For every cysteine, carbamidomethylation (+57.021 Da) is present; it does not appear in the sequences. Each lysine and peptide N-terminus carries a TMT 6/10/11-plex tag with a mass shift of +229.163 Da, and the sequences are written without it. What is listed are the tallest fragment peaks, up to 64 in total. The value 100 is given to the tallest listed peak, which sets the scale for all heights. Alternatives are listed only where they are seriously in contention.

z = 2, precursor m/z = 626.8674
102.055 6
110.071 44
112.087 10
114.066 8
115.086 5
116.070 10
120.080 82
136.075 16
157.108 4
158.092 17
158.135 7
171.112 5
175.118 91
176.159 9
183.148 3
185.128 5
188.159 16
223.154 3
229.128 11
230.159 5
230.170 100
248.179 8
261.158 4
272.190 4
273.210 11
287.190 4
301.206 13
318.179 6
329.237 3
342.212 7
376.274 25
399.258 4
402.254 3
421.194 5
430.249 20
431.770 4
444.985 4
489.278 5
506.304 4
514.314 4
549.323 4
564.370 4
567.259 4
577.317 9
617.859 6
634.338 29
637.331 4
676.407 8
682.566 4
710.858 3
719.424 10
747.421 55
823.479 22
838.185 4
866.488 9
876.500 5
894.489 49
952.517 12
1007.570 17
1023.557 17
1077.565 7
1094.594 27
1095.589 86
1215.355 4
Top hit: AEFGLFLAR (0.99)
Matched intensity: 63% | Bond coverage: 8 of 8 | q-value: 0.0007 | Protein: ATP-binding cassette sub-family B member 6 (NEMVEDRAFT_v1g99533, A7S028) | Position in protein: 63-71 | Organism: Nematostella vectensis | Stretches of unproven order: none
Annotation: 102.055: imm. E, 112.087: imm. R-17, 120.080: imm. F, 157.108: y1-18, 158.092: y1-17, 171.112: GL internal, 175.118: y1, 185.128: LA internal, 229.128: y2-17, 230.170: intact tag, 261.158: LF internal, 273.210: a1, 301.206: b1, 318.179: FGL internal, 342.212: y3-17, 402.254: a2, 430.249: b2, 489.278: y4-17, 506.304: y4, 549.323: a3, 577.317: b3, 617.859: precursor-18^2+, 634.338: b4, 676.407: y6, 719.424: a5, 747.421: b5, 823.479: y7, 894.489: b6, 952.517: y8, 1007.570: b7

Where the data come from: Sample from Nematostella vectensis. Experimental condition: material: decellularized mesoglea (extracellular matrix). enzyme=trypsin. Measurements were performed with Q Exactive as the instrument.